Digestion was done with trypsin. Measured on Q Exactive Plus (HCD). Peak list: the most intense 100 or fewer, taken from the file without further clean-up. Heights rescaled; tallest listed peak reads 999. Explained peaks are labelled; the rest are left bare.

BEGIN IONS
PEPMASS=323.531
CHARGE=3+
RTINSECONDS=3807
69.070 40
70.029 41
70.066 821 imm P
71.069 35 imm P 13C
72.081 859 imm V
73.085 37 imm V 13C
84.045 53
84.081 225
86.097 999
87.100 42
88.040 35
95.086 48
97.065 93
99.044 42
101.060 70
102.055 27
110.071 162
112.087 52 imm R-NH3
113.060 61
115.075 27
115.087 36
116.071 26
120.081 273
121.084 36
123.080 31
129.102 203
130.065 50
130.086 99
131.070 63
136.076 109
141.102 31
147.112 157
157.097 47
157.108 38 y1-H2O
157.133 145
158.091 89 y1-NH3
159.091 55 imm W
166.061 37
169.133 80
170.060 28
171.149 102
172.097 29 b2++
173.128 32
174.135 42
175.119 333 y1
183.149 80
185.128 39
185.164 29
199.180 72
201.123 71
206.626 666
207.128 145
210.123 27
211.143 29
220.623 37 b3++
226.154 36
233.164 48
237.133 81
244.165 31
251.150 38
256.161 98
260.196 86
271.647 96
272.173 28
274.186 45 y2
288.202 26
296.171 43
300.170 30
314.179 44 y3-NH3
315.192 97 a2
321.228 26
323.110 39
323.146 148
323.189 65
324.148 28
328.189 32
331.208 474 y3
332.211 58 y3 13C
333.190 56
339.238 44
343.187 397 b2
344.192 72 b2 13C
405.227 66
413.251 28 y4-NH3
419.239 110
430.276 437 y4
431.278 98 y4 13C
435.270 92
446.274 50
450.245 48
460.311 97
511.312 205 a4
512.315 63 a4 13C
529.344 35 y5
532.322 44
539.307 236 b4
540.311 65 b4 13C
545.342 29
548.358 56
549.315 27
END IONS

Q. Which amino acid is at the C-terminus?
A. Arginine [R].

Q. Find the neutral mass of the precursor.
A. Mass (neutral) 967.571 Da, computed as (m/z − 1.00728) × 3.

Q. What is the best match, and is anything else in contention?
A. RWPVVGVR, 99%

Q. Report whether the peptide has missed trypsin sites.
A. Missed cleavage count: 1; located after R1.